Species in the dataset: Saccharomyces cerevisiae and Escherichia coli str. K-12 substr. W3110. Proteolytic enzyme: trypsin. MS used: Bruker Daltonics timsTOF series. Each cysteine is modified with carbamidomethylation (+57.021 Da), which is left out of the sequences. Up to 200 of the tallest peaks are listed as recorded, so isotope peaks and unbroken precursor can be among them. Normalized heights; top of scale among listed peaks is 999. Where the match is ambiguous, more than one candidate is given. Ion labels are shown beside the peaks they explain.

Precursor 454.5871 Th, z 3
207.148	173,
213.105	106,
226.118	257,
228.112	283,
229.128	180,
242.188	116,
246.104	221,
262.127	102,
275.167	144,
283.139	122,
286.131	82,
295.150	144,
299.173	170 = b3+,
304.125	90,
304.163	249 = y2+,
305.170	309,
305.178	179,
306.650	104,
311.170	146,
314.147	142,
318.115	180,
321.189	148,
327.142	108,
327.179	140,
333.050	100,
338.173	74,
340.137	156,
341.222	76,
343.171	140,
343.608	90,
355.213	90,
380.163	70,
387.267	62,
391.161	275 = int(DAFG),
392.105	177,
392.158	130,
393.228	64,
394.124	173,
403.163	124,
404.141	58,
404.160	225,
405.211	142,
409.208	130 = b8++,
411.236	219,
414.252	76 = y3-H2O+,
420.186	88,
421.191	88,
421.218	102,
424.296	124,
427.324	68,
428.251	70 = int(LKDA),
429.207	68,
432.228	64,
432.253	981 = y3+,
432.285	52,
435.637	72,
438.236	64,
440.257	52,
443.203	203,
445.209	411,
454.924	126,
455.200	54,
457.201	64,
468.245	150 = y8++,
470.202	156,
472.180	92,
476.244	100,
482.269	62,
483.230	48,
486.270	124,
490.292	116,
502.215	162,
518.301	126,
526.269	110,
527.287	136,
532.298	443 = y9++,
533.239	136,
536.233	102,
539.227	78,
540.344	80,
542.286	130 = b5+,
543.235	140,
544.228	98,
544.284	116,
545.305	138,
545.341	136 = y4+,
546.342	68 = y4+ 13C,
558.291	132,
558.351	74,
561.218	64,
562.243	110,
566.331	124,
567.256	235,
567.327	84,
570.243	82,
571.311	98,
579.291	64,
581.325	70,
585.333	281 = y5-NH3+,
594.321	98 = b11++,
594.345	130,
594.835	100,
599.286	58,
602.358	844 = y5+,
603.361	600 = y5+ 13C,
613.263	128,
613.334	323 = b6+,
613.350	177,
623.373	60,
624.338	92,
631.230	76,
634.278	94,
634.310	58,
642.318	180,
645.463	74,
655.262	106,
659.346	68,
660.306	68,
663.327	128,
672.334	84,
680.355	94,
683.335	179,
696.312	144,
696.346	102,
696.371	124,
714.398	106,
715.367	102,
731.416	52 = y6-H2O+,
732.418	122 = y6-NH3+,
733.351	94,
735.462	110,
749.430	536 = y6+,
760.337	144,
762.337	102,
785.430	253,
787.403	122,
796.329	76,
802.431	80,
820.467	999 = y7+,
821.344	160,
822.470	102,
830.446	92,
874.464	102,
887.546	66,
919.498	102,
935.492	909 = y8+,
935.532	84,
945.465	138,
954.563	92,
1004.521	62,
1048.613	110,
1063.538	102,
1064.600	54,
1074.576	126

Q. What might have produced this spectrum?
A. ANLKDAFGIKER [confident]

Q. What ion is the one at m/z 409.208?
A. That's b8++ at m/z 409.208, in other words the first 8 residues (ANLKDAFG), charge 2+.

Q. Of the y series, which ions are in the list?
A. y2, y3, y4, y5, y6, y7, y8 and y9.